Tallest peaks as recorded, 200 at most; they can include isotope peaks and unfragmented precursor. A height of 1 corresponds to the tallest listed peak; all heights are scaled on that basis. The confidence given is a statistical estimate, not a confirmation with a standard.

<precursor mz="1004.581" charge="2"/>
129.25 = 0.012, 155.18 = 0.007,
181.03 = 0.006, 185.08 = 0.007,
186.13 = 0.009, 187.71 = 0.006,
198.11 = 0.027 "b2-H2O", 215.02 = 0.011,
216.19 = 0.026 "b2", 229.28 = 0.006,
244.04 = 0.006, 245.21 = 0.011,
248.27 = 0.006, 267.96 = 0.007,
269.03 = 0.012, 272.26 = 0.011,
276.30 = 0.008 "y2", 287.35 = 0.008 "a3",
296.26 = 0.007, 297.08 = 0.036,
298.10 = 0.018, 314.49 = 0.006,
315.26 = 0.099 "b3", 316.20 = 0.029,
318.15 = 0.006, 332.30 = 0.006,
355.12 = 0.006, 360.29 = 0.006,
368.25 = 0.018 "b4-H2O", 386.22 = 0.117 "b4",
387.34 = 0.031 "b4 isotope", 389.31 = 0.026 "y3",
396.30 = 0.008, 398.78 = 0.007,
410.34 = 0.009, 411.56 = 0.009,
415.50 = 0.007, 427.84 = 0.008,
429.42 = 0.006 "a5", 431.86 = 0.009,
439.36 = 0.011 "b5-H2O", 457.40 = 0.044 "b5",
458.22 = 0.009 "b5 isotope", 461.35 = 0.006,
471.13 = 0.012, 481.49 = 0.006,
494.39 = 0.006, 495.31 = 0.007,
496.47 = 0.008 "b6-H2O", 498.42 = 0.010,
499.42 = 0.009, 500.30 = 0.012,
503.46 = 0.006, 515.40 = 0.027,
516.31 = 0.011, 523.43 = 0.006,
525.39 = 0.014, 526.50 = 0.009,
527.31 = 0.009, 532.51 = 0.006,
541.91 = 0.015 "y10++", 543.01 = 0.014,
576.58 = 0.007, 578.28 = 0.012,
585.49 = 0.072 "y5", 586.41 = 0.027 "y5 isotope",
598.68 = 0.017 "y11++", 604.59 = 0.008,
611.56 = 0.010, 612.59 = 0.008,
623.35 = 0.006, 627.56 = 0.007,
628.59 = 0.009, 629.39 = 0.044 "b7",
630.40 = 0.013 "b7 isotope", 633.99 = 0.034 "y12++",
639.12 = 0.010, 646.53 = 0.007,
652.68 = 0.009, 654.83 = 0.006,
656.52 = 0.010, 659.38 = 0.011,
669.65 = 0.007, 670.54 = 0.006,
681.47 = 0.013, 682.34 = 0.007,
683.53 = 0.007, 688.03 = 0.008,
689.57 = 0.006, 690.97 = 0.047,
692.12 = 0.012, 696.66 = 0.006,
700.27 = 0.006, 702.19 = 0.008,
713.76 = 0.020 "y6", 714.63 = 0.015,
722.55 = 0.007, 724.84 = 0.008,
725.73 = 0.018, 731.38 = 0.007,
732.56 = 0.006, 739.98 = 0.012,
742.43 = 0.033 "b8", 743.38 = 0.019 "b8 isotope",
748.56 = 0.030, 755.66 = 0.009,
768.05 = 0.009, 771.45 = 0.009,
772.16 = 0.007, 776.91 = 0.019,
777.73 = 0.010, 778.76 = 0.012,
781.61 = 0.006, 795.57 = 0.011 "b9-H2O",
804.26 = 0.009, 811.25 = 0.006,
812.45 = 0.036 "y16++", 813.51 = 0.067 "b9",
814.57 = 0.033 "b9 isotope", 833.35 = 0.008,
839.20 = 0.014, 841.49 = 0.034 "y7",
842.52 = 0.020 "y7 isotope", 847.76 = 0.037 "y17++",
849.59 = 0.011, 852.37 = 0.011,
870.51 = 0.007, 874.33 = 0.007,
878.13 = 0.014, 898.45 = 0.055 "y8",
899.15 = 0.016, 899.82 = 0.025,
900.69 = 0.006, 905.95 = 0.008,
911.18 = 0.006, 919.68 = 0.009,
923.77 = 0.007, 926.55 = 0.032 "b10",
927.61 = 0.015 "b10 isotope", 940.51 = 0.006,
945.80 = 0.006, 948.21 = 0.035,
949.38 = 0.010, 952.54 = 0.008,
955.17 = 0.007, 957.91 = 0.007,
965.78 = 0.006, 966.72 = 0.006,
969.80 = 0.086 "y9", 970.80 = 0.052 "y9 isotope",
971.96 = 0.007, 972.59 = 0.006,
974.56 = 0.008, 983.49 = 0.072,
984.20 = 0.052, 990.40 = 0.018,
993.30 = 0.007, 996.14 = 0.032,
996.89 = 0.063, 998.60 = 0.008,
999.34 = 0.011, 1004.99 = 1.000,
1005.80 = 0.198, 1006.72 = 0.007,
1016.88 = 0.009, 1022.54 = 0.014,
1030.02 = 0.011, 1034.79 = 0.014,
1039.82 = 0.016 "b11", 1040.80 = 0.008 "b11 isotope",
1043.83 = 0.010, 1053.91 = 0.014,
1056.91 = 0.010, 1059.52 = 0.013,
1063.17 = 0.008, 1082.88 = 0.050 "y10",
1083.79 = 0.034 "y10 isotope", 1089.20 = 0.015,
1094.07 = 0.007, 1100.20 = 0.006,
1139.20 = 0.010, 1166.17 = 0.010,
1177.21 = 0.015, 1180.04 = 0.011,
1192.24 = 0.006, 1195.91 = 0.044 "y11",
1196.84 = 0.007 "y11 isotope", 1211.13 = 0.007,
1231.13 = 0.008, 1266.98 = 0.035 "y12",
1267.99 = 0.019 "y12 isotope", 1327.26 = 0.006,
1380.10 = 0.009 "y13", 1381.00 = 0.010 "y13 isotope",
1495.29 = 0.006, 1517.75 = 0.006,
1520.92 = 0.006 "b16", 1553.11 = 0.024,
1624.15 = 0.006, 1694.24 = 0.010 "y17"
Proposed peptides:
1. [Carbamyl]-ATVAAGDLALIAGQKPVITR (confidence 0.85)
2. something else (confidence 0.15)
PTMs: carbamylation on the N-terminus
Calculated mass: 2007.1477 Da
Cleavages seen: 16 of 19
Source protein: Large ribosomal subunit protein uL5 (rplE, A0A1S1P4W9)

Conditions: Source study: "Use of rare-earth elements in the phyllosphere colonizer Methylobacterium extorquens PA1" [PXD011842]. The sample under study is from Methylorubrum extorquens PA1. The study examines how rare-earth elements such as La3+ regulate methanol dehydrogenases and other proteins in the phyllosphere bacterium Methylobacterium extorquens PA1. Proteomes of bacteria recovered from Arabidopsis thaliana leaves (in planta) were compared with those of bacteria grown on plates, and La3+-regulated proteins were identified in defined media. The sample: strain: PA1; material: bacterial cells. The protein sample was treated with trypsin for digestion. MS instrument: Orbitrap Fusion | fragmentation: HCD. Low-resolution MS/MS; allow 0.5 m/z on fragment masses.